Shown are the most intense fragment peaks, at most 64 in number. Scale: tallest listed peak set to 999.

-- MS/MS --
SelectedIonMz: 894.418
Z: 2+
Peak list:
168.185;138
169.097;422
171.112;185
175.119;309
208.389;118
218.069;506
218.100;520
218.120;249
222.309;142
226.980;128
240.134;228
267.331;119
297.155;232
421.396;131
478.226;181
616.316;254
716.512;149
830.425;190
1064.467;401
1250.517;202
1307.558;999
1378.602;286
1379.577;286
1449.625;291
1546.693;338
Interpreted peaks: 175.12 (y1), 616.32 (y5), 1064.47 (y8), 1250.52 (y10), 1307.56 (y11), 1378.60 (y12), 1449.63 (y13), 1546.69 (y14), 171.11 (b2), 169.10 (int AP), 240.13 (int APA), 297.16 (int GAPA)
Ranked matches:
#1 LGAPAAGGEEEW(+3.99)GQQQR, 0.85
PTMs: oxidation to kynurenine on W12
Chemical formula: C74H114N24O28
Cleavages seen: 9 of 16
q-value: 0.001
From protein: Protein HEXIM1 (HEXIM1, O94992)
Protein's organism: Homo sapiens
Observed mass: 1786.821 Da
Residues whose order the peaks leave open: L1-G2, G8-E9, E10-W12, G13-Q16

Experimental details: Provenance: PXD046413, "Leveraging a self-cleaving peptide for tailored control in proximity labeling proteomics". Derived from Homo sapiens. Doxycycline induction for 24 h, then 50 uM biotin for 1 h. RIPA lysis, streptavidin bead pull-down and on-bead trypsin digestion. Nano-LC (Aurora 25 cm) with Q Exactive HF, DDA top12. Recorded for this sample: material: cells; extract: streptavidin pull-down of biotinylated proteins. Proteins were subjected to digestion with trypsin. Instrument for these spectra: Q Exactive HF. Fragment m/z values are singly charged equivalents where a charge could be assigned, and as recorded otherwise.